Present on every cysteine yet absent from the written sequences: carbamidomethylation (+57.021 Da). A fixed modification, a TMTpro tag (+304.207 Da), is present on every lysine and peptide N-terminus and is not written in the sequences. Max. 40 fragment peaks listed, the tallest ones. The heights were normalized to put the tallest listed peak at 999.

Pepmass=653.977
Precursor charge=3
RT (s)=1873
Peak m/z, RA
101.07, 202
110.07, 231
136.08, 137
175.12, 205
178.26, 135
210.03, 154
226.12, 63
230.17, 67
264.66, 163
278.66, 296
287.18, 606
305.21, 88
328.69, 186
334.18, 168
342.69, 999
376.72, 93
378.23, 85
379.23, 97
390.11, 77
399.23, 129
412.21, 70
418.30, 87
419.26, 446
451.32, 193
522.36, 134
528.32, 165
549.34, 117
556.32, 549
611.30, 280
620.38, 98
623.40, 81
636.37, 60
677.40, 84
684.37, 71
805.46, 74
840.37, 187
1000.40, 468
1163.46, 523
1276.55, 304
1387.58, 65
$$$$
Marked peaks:
- y(1) +R, 175.12
- y(4) +CYL, 611.30
- y(6) +ND, 840.37
- y(7) +C, 1000.40
- y(8) +Y, 1163.46
- y(9) +L, 1276.55
- b(1) +N, 419.26
- b(2) +H, 556.32
- b(2)++, 278.66
- b(3) +Q, 684.37
- b(3)++, 342.69
- b(4)++ +L, 399.23
- y(10)-NH3, 1387.58
- b(3)-NH3++, 334.18
- a(2), 528.32
- internal CND, 390.11
- immonium Q, 101.07
- immonium H, 110.07
- immonium Y, 136.08
- cleaved tag, 305.21
Shortlist: {"NHQLYCNDCYLR": "99%"}
Formula: C77[13C]7H127N23[15N]2O25S2
Monoisotopic mass: 1958.9052 Da
Source protein: LIM domain only 7 (Lmo7, A0AAQ4VMW3)
Residues: 1693-1704
Taxon: Mus musculus
Observed mass: 1958.909 Da
Order taken from the database: N7-D8, C9-L11

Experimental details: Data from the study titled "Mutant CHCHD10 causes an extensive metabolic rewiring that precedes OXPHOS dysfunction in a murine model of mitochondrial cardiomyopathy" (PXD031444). Sample: Mus musculus. Experimental condition: material: heart. The protease here was trypsin. Instrument = Orbitrap Fusion Lumos; fragmentation = HCD.